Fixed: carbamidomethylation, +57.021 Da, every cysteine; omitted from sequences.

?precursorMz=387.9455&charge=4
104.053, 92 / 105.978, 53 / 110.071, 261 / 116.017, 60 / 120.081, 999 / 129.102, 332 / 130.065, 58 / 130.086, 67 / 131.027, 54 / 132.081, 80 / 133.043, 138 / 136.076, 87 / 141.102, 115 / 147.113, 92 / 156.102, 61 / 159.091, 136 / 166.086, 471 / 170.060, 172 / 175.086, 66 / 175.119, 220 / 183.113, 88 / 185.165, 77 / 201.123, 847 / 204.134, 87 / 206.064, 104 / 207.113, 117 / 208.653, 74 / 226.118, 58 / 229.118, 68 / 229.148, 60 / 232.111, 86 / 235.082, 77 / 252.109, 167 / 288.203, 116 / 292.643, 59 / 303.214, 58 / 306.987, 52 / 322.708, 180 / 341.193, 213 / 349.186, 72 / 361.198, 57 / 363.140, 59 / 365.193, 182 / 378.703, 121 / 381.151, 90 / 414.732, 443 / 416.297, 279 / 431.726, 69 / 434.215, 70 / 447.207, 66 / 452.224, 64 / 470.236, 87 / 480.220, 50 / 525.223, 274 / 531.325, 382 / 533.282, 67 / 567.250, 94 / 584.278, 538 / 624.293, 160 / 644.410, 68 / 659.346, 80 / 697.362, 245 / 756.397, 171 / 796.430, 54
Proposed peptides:
#1 DLNHICVINEHGK: 99%
PTMs: only the fixed ones; Chemical formula: C65H105N21O21S; Calculated monoisotopic mass: 1547.7515 Da; Explained intensity: 40%; Bond coverage: 9 of 12; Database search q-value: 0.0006; Protein match: Phosphoribosyltransferase domain-containing protein 1 (PRTFDC1, Q9NRG1); Organism: Homo sapiens
Annotation:
imm H: 110.07
y1-18: 129.10
y1-17: 130.09
imm C(cam): 133.04
y1: 147.11
a2: 201.12
y2: 204.13
b2: 229.12
y5^2: 292.64
y3: 341.19
y6^2: 349.19
internal NEH-18: 363.14
internal LNH: 365.19
internal NEH: 381.15
y4-18: 452.22
y4: 470.24
b4: 480.22
internal NHIC: 525.22
y5-17: 567.25
y5: 584.28
y6: 697.36
y7: 796.43

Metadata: Sample organism: Homo sapiens. Conditions of this sample: material: right atrium biopsy; clinical group: mitral valve regurgitation; fraction: 7. The peptides result from digestion with trypsin. Run on Q Exactive, fragmented with HCD.